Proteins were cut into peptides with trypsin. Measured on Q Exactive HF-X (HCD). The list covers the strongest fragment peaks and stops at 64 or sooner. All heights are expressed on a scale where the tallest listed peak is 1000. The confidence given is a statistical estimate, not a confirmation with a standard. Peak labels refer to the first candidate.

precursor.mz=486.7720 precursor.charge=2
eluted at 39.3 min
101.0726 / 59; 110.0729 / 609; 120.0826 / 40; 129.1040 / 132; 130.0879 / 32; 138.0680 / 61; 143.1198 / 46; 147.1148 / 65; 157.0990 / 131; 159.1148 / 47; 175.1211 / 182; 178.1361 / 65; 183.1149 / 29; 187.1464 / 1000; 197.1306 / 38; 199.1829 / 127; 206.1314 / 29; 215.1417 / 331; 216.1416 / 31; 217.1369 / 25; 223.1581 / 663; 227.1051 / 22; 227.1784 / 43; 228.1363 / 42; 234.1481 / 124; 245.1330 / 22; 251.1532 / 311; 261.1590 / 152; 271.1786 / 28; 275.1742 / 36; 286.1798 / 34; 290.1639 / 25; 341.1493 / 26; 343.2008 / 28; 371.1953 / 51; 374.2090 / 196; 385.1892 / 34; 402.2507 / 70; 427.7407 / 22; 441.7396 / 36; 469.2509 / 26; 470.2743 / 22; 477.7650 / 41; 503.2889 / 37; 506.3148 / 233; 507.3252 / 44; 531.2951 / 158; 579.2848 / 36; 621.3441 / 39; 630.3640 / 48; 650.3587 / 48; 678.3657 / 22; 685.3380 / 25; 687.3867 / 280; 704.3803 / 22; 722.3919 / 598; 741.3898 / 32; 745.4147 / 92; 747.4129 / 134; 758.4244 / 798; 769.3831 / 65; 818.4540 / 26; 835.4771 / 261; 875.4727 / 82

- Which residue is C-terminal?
  R, that is, arginine.

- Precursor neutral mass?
  971.529 Da, which is the difference m/z − 1.00728 multiplied by 2.

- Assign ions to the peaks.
  175.1211	y1
506.3148	y4
621.3441	y5
722.3919	y6
835.4771	y7
251.1532	b2
685.3380	b6
271.1786	y2-NH3
704.3803	y6-H2O
818.4540	y7-NH3
223.1581	a2
477.7650	precursor-H2O^2
110.0729	Imm-H
120.0826	Imm-F

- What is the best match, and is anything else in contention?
  HITDAFIR
Probability: 99%

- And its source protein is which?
  N-acetylglucosamine-6-phosphate deacetylase (nagA, A0AB35G2M3, Leuconostoc gelidum), residues 16 to 23.

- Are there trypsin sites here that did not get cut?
  Missed cleavages: none.